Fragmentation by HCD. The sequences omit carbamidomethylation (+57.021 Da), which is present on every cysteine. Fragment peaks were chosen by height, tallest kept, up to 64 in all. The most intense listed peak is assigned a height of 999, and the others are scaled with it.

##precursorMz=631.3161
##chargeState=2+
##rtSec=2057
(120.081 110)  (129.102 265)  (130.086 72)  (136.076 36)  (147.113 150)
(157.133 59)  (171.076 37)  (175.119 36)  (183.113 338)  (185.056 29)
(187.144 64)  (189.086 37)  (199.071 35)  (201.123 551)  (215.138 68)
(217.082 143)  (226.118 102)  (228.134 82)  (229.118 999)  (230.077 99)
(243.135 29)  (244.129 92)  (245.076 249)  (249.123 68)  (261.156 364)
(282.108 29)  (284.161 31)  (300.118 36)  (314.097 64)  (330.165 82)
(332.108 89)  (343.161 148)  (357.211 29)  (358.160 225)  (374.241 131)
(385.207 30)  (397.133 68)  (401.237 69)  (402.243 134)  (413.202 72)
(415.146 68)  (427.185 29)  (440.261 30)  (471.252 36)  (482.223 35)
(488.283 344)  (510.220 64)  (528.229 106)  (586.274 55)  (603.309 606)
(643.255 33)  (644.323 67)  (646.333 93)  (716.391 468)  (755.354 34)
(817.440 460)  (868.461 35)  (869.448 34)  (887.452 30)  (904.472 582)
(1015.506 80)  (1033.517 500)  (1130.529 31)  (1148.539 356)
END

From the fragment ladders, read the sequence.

A neutral mass of 1260.618 Da follows from the precursor at m/z 631.3161 with charge 2+.

y ladder, starting at 19.018 for water plus a proton, read from the C-terminus:
y1 147.113: +128.095 = K
y2 261.156: +114.043 = N
y3 374.241: +113.085 = L/I
y4 488.283: +114.042 = N
y5 603.309: +115.026 = D
y6 716.391: +113.082 = L/I
y7 817.440: +101.049 = T
y8 904.472: +87.032 = S
y9 1033.517: +129.045 = E
y10 1148.539: +115.022 = D
From the final y ion to the whole peptide (MH+): 113.09 = L/I

In the b series, reading runs from the N-terminus and begins at a proton (1.007):
b2 229.118: +228.111 = tentatively D + L/I, or E + V, or M + P, order unknown
b3 358.160: +129.042 = E

Matched to LDESTIDNLNK, 1260.620 Da calc. The mass differences alone cannot distinguish L from I.

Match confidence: 99%
Annotated peaks:
mz,ion
129.102,y(1)-H2O
130.086,y(1)-NH3
147.113,y(1)
171.076,internal ST-H2O
187.144,internal TI-CO
189.086,internal ST
199.071,internal ES-H2O
201.123,a(2)
215.138,internal TI
217.082,internal ES
228.134,internal NL
229.118,b(2)
230.077,internal DN
244.129,y(2)-NH3
245.076,internal DE
261.156,y(2)
314.097,internal DES-H2O
330.165,a(3)
332.108,internal DES
343.161,internal IDN
357.211,y(3)-NH3
358.160,b(3)
374.241,y(3)
427.185,b(4)-H2O
471.252,y(4)-NH3
488.283,y(4)
528.229,b(5)-H2O
603.309,y(5)
716.391,y(6)
817.440,y(7)
887.452,y(8)-NH3
904.472,y(8)
1015.506,y(9)-H2O
1033.517,y(9)
1130.529,y(10)-H2O
1148.539,y(10)